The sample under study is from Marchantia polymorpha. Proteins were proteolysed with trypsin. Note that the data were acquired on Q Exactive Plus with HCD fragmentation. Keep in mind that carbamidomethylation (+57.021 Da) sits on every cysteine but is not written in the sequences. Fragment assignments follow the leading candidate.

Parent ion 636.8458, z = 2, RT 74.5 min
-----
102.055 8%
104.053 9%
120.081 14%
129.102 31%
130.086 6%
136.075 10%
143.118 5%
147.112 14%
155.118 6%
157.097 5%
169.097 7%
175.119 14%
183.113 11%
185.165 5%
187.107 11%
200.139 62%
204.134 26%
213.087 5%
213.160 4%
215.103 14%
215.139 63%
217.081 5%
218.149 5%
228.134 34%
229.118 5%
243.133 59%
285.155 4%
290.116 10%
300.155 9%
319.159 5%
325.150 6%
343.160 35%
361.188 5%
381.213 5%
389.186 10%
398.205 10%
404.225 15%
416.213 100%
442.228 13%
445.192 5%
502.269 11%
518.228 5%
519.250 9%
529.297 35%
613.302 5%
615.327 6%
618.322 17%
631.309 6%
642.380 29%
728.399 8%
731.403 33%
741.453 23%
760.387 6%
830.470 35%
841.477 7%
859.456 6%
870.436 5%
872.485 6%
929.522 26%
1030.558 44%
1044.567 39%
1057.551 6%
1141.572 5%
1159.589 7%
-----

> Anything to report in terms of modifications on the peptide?
Modifications to report: none.

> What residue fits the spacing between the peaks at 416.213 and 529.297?
The peaks are 113.084 apart, matching leucine or isoleucine (L/I) with residue mass 113.084.

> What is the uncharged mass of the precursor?
M = (m/z − 1.00728) × 2 = 1271.677 Da.

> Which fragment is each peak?
147.112 [y1 +K], 204.134 [y2 +G], 319.159 [y3 +D], 416.213 [y4 +P], 529.297 [y5 +L], 642.380 [y6 +I], 741.453 [y7 +V], 872.485 [y8 +M], 1030.558 [y10 +TG], 243.133 [b2 +IE], 631.309 [b6], 129.102 [y1-H2O], 130.086 [y1-NH3], 187.107 [y2-NH3], 398.205 [y4-H2O], 613.302 [b6-H2O], 215.139 [a2], 185.165 [int. VI-CO], 213.087 [int. PD], 213.160 [int. VI], 290.116 [int. TGM], 389.186 [int. TGMV], 102.055 [imm(E)], 104.053 [imm(M)]

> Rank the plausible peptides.
IETGMVILPDGK, 99%

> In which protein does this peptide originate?
NADH:flavin oxidoreductase/NADH oxidase N-terminal domain-containing protein (AXG93_4123s1130, A0A176WJK5), residues 141 to 152.

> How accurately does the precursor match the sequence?
-1.9 ppm, based on a calculated m/z of 636.8470.

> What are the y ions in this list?
y1, y2, y3, y4, y5, y6, y7, y8 and y10.

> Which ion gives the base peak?
At m/z 416.213 the ion is y4, which denotes the last 4 residues (PDGK), charge 1+.